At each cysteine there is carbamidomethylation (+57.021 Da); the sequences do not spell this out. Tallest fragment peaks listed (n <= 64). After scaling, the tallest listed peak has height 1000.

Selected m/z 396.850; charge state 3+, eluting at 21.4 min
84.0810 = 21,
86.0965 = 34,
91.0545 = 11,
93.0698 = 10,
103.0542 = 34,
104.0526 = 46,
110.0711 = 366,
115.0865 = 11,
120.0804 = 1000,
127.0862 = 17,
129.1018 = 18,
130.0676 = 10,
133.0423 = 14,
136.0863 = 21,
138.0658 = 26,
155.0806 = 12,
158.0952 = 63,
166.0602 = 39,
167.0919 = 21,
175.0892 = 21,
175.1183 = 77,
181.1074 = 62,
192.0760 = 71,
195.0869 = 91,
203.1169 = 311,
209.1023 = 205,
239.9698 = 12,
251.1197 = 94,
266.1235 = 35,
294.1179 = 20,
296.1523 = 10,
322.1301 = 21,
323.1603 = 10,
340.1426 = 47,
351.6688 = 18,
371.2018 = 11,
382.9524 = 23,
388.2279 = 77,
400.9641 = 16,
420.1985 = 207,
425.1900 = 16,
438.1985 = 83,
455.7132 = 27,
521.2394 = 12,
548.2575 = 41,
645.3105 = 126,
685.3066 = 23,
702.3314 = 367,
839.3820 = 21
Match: FMAHGPCGGVR (confident, 99%)
Molecular formula: C50H77N17O13S2 | Monoisotopic mass: 1187.5328 Da | Explained intensity: 77% | Bonds covered: 8 of 10 | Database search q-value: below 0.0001 | Species: Nitrospira moscoviensis | Precursor neutral mass: 1187.528 Da
Peak assignments:
84.0810 = 21 <unknown>,
86.0965 = 34 <unknown>,
91.0545 = 11 <unknown>,
93.0698 = 10 <unknown>,
103.0542 = 34 <unknown>,
104.0526 = 46 <imm M>,
110.0711 = 366 <imm H>,
115.0865 = 11 <unknown>,
120.0804 = 1000 <imm F>,
127.0862 = 17 <GP-CO internal>,
129.1018 = 18 <unknown>,
130.0676 = 10 <unknown>,
133.0423 = 14 <imm C(cam)>,
136.0863 = 21 <unknown>,
138.0658 = 26 <unknown>,
155.0806 = 12 <GP internal>,
158.0952 = 63 <unknown>,
166.0602 = 39 <unknown>,
167.0919 = 21 <HG-CO internal>,
175.0892 = 21 <unknown>,
175.1183 = 77 <y1>,
181.1074 = 62 <AH-CO internal>,
192.0760 = 71 <unknown>,
195.0869 = 91 <HG internal>,
203.1169 = 311 <unknown>,
209.1023 = 205 <AH internal>,
239.9698 = 12 <unknown>,
251.1197 = 94 <a2>,
266.1235 = 35 <AHG internal>,
294.1179 = 20 <unknown>,
296.1523 = 10 <unknown>,
322.1301 = 21 <unknown>,
323.1603 = 10 <y6²⁺>,
340.1426 = 47 <MAH internal>,
351.6688 = 18 <y7²⁺>,
371.2018 = 11 <y4-NH3>,
382.9524 = 23 <unknown>,
388.2279 = 77 <y4>,
400.9641 = 16 <unknown>,
420.1985 = 207 <y8²⁺>,
425.1900 = 16 <unknown>,
438.1985 = 83 <unknown>,
455.7132 = 27 <y9²⁺>,
521.2394 = 12 <y10²⁺>,
548.2575 = 41 <y5>,
645.3105 = 126 <y6>,
685.3066 = 23 <y7-NH3>,
702.3314 = 367 <y7>,
839.3820 = 21 <y8>

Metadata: Sampled organism(s): Nitrospira moscoviensis. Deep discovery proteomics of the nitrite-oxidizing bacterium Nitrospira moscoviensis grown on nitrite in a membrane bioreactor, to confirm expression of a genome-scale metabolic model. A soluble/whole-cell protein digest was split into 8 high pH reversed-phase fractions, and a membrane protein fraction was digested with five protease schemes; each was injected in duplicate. Sample conditions: run type: fraction series; strain: M-1; genome: NZ_CP011801.1; material: cells; medium: NOB mineral salts medium with nitrite; setting: membrane bioreactor, steady state; extract: soluble protein fraction, high pH reversed-phase fractionated; fraction: high pH fraction 6. The enzyme used for digestion was trypsin. Acquired on Q Exactive.